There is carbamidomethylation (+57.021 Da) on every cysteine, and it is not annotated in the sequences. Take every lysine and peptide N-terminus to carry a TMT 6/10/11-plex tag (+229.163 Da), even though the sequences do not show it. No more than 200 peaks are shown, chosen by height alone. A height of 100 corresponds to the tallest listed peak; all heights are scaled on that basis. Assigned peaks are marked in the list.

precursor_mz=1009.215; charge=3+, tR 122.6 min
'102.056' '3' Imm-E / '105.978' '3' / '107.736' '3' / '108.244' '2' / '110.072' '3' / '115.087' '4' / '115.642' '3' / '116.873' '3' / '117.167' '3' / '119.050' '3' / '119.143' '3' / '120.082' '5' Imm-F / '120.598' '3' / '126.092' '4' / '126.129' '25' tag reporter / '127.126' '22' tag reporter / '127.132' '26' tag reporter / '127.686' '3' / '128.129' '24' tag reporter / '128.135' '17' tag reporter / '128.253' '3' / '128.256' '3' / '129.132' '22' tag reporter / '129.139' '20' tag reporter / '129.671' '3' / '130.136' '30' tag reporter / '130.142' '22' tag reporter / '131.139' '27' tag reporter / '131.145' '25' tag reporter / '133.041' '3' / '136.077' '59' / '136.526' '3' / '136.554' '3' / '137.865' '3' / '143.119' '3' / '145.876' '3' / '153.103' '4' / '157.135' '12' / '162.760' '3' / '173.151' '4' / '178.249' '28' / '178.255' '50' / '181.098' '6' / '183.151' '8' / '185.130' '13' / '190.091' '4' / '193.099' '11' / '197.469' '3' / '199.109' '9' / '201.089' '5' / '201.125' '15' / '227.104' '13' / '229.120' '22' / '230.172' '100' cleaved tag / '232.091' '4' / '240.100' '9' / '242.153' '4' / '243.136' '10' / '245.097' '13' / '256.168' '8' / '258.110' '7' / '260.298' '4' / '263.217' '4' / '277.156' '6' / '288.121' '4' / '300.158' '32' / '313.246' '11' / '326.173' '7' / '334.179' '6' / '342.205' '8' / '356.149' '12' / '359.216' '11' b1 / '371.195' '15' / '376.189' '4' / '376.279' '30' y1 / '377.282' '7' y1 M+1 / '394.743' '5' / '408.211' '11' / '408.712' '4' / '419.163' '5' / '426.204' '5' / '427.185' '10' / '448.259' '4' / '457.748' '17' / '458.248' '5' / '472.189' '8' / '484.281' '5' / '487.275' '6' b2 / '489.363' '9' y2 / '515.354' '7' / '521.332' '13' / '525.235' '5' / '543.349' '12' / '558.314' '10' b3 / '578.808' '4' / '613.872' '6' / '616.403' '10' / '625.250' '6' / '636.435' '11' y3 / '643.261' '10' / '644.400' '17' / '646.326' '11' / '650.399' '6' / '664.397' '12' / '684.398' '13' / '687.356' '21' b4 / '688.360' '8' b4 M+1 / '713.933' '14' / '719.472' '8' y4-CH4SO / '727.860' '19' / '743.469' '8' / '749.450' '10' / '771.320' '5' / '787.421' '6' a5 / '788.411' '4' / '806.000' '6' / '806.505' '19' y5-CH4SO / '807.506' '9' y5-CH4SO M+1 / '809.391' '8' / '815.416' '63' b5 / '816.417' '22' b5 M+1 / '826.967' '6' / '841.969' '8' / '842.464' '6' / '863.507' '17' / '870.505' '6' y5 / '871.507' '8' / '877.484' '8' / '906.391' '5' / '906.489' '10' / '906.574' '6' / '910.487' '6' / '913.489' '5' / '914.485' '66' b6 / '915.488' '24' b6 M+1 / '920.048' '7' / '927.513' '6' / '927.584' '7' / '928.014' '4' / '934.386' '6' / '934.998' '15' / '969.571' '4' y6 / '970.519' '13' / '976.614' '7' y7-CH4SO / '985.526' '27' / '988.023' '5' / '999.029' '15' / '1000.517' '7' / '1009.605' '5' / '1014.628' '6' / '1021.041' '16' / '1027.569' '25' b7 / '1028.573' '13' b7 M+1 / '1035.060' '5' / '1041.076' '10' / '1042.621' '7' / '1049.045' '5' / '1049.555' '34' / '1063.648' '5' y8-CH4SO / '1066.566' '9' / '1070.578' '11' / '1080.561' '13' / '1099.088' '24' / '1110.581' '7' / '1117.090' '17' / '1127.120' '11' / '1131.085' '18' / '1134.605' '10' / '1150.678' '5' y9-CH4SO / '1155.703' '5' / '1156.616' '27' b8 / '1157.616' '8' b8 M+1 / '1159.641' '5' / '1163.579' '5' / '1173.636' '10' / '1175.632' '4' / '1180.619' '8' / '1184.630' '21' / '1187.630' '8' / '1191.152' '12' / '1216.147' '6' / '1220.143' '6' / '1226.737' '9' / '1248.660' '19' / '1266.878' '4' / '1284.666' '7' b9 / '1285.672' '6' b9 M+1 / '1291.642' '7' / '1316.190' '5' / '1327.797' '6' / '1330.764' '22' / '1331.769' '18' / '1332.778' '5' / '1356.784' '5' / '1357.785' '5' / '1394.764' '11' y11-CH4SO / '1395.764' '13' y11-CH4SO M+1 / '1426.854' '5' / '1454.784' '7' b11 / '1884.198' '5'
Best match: EQAEQVLEQLGIPM[Oxidation]SSAVSM[Oxidation]FLK, 99%
Formula: C127[13C]8H223N29[15N]2O42S2
Calculated monoisotopic mass: 3024.5917 Da
Intensity explained: 38%
Backbone bonds with an ion: 15 of 22
Species: Desulfitobacterium hafniense
Order taken from the database: L10-G11, I12-A17, S19-M20

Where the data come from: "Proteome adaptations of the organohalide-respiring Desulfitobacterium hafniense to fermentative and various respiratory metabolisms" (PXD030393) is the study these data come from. The sample was taken from Desulfitobacterium hafniense DCB-2. Experimental condition: strain: DCB-2; material: cells; extract: OFF-Gel peptide fraction; fraction: 01. The protease used was trypsin. Peptides were fragmented with HCD and the spectra were recorded on Orbitrap Fusion Lumos.